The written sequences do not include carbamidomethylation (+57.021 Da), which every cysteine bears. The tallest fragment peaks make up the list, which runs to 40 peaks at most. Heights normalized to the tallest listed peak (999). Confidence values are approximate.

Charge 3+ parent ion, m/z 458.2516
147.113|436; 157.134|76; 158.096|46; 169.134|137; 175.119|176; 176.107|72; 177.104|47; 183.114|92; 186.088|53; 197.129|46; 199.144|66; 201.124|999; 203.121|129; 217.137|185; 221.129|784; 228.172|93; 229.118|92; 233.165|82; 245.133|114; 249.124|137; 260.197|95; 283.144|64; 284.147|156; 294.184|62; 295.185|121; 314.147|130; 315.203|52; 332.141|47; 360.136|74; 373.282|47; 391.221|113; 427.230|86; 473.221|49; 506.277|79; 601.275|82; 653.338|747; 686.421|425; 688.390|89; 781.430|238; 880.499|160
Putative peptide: TFIMVKPD[Dehydrated]GVQR
Probability: 85%
Modified residues: dehydration on D8; Chemical formula: C62H101N17O16S; Calculated mass: 1371.7333 Da; Bond coverage: 6 of 11; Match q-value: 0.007; From protein: Nucleoside diphosphate kinase (100101186, Q1HPI5); Residues: 9-20; Protein's organism: Bombyx mori; Observed mass: 1371.733 Da; Stretches of unproven order: T1-F2, P7-Q11
Fragment matches: y1+ at 175.119, a2+ at 221.129, b2+ at 249.124, y7++ at 391.221, y9++ at 506.277, y6+ at 653.338, y7+ at 781.430, y8+ at 880.499

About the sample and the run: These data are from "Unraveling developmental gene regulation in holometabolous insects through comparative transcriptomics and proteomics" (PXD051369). The sample was prepared from Bombyx mori. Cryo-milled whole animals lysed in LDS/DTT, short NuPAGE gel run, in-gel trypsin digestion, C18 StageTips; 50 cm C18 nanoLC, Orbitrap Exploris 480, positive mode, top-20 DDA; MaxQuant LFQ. Recorded for this sample: material: whole animal; time: egg, freshly laid (white); stage: egg. The proteins were cleaved with trypsin. Instrument = Orbitrap Exploris 480; fragmentation = HCD.